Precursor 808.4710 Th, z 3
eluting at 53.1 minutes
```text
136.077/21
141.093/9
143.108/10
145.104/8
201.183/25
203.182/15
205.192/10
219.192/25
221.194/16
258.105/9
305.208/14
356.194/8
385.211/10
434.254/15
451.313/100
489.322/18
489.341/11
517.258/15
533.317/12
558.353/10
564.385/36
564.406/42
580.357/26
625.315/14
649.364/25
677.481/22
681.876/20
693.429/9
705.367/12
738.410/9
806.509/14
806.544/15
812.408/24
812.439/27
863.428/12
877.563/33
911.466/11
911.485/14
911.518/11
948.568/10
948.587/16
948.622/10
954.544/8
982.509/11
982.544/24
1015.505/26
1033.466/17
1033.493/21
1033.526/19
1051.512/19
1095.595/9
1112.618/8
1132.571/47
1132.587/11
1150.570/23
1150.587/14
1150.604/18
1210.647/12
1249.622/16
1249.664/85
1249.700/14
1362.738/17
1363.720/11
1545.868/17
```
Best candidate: [iTRAQ8plex]-EVGDGTTSVVIIAAELLK[iTRAQ8plex] - high
Modified residues: an iTRAQ 8-plex tag on the N-terminus and an iTRAQ 8-plex tag on K18
Formula: C94[13C]14H187N25[15N]2O34
Calculated monoisotopic mass: 2422.4144 Da
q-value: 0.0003
From protein: T-complex protein 1 subunit alpha (TCP1, A0ABI7Z4U7)
Organism: Felis catus
Neutral mass: 2422.391 Da
Order not shown by the fragments: G3-D4, G5-T6, T7-S8
Annotation: cleaved tag 305.21, b1 434.25, y1 451.31, b2 533.32, y2 564.41, y3 677.48, b4 705.37, y4 806.54, b6 863.43, y5 877.56, y6 948.59, b8-H2O 1033.53, b8 1051.51, b9-H2O 1132.57, b9 1150.59, b10 1249.66, b11 1362.74

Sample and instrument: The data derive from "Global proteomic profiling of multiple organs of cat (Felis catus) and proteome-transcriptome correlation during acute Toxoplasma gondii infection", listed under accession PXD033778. Sample from Felis catus. Digested with trypsin. Instrument = TripleTOF 5600.